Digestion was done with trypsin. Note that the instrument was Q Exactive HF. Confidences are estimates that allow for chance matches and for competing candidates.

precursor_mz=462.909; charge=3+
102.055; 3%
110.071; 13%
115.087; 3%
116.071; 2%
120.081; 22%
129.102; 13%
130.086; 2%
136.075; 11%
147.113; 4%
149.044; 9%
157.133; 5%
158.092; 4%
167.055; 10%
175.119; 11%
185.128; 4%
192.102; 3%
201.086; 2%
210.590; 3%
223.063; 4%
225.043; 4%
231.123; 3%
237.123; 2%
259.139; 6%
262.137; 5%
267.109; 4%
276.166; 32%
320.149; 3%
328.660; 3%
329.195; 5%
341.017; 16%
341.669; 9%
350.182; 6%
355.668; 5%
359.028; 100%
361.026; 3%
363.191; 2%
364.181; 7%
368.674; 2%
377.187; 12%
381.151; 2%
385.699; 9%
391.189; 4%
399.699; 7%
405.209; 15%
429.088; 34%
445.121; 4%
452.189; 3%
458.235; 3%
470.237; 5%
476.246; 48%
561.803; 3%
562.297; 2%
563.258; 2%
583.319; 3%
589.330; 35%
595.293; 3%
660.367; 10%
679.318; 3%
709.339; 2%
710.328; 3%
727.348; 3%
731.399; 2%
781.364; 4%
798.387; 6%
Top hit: FKHENAALAETR [confident, 98%]
Chemical formula: C60H95N19O19
Monoisotopic mass: 1385.7052 Da
Cleavages seen: 7 of 11
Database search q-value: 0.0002
Labelled peaks: y1 +R at 175.119, y3 +ET at 405.209, y4 +A at 476.246, y5 +L at 589.330, y6 +A at 660.367, y7 +A at 731.399, b2 +FK at 276.166, b5²⁺ +HEN at 328.660, b6 +A at 727.348, b6²⁺ at 364.181, b7 +A at 798.387, b7²⁺ at 399.699, y1-NH3 at 158.092, y4-H2O at 458.235, b2-NH3 at 259.139, b5-NH3²⁺ at 320.149, b6-H2O at 709.339, b6-NH3 at 710.328, b6-NH3²⁺ at 355.668, b7-NH3 at 781.364, b7-NH3²⁺ at 391.189, int. AL-CO at 157.133, int. AL at 185.128, int. AE at 201.086, int. HE at 267.109, int. HEN at 381.151, int. HENA at 452.189, imm(E) at 102.055, imm(H) at 110.071, imm(F) at 120.081